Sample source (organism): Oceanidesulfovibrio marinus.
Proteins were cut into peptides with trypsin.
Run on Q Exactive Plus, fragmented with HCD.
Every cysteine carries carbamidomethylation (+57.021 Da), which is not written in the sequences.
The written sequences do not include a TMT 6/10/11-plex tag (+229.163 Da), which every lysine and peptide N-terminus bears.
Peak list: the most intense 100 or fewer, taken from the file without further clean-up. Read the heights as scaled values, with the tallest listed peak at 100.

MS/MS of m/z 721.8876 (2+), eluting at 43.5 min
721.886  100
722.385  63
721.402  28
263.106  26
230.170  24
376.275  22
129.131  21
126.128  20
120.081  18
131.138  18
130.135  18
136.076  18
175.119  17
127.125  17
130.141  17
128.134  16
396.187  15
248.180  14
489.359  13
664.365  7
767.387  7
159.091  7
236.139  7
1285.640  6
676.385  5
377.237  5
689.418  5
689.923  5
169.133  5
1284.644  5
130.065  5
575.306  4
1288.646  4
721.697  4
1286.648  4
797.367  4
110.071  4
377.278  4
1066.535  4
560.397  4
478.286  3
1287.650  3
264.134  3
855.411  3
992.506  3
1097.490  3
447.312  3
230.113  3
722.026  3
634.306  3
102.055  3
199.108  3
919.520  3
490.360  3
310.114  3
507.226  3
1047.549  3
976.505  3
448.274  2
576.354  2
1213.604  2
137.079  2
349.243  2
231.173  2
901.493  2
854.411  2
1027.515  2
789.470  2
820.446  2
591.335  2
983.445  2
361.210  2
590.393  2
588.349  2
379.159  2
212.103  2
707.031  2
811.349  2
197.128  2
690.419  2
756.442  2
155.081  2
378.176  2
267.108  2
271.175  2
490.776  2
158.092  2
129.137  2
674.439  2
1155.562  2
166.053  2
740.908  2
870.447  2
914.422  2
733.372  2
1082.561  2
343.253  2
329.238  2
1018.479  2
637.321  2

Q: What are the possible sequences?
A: FAIDCVGYIR
Probability correct: 0.99

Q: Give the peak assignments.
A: 721.886: prec++; 722.385: prec++ isotope; 230.170: whole tag; 129.131: tag reporter; 126.128: tag reporter; 120.081: immonium F; 131.138: tag reporter; 130.135: tag reporter; 136.076: immonium Y; 175.119: y1; 127.125: tag reporter; 130.141: tag reporter; 128.134: tag reporter; 767.387: y6; 676.385: b4; 377.237: b1; 1066.535: y9; 992.506: b7; 448.274: b2; 137.079: immonium Y isotope; 349.243: a1; 231.173: whole tag isotope; 271.175: y2-NH3; 158.092: y1-NH3; 129.137: tag reporter; 1155.562: b8

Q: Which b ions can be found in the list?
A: b1, b2, b4, b7 and b8.

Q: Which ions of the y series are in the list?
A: y1, y6 and y9.

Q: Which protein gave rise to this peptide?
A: C4-dicarboxylate ABC transporter permease (DQK91_02265, A0A6P1ZLT4), residues 82 to 91.

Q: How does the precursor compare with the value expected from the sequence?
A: m/z calculated: 721.8868. Resulting error: +1.1 ppm.